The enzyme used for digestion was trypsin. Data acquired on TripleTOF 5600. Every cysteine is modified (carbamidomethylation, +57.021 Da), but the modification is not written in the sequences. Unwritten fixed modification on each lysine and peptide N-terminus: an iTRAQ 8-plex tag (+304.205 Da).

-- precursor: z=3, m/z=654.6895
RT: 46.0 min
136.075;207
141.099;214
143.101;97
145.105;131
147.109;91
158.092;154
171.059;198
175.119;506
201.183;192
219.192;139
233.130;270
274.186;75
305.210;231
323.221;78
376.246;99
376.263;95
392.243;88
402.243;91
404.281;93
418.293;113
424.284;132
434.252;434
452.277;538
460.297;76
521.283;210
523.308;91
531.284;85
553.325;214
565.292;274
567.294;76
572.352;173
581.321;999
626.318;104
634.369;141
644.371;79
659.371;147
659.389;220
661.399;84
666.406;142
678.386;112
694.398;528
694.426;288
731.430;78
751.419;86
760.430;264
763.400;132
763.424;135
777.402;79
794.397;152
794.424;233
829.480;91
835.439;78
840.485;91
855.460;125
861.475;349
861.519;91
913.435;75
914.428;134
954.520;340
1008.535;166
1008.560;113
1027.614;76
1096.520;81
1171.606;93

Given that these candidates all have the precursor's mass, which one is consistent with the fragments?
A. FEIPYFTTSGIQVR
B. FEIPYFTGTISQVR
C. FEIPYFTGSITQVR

A; FEIPYFTTSGIQVR. b and y ions that find a matching peak: 13 for A, 11 for B and 11 for C.

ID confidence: secure, 99%
Ions assigned: 175.119 -> y1 | 274.186 -> y2 | 402.243 -> y3 | 572.352 -> y5 | 659.389 -> y6 | 760.430 -> y7 | 861.475 -> y8 | 1008.535 -> y9 | 1171.606 -> y10 | 452.277 -> b1 | 581.321 -> b2 | 694.398 -> b3 | 954.520 -> b5 | 158.092 -> y1-NH3 | 626.318 -> y11-NH3^2 | 424.284 -> a1 | 553.325 -> a2 | 666.406 -> a3 | 136.075 -> imm Y | 305.210 -> cleaved tag